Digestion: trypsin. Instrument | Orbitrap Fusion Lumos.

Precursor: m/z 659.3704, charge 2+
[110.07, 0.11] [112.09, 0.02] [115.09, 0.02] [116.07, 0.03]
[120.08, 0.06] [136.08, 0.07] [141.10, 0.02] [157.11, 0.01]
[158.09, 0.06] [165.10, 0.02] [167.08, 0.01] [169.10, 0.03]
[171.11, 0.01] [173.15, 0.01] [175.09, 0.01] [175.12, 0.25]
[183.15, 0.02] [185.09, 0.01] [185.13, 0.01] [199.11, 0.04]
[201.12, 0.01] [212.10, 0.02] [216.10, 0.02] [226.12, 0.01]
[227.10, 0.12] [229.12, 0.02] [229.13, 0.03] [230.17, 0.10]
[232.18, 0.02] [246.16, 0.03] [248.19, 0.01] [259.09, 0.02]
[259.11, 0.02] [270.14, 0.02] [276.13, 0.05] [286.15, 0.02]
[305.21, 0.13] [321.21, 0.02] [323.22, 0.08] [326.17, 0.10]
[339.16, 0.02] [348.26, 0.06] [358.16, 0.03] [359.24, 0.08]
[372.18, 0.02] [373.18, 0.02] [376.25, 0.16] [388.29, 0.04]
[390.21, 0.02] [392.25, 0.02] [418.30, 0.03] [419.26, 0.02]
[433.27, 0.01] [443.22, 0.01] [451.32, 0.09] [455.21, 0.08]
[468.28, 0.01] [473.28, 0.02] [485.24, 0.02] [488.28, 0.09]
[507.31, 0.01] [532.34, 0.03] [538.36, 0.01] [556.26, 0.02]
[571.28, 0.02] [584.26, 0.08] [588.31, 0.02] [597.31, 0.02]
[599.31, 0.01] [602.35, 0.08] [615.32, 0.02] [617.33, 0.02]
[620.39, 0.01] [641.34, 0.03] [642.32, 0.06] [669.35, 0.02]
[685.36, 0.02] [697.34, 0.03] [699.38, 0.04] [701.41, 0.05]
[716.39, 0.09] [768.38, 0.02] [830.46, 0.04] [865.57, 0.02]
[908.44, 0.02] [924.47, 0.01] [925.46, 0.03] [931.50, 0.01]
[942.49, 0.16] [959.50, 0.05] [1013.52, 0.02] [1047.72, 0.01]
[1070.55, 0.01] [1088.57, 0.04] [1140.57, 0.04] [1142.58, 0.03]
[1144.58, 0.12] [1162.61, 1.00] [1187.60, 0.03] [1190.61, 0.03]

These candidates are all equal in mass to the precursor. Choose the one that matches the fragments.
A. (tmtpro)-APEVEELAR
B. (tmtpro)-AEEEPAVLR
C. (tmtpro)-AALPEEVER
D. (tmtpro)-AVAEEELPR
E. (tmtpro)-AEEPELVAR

A. Totals of matched b and y ions: 12 for A, 3 for B, 3 for C, 3 for D and 4 for E.

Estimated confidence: 99%
Assigned peaks:
- 175.12: y1
- 246.16: y2
- 359.24: y3
- 488.28: y4
- 617.33: y5
- 716.39: y6
- 942.49: y8
- 376.25: b1
- 602.35: b3
- 701.41: b4
- 830.46: b5
- 959.50: b6
- 157.11: y1-H2O
- 158.09: y1-NH3
- 229.13: y2-NH3
- 599.31: y5-H2O
- 924.47: y8-H2O
- 925.46: y8-NH3
- 348.26: a1
- 931.50: a6
- 326.17: internal PEV
- 358.16: internal EVE
- 372.18: internal EEL
- 455.21: internal PEVE
- 584.26: internal PEVEE
- 697.34: internal PEVEEL
- 112.09: immonium R-NH3
- 305.21: whole tag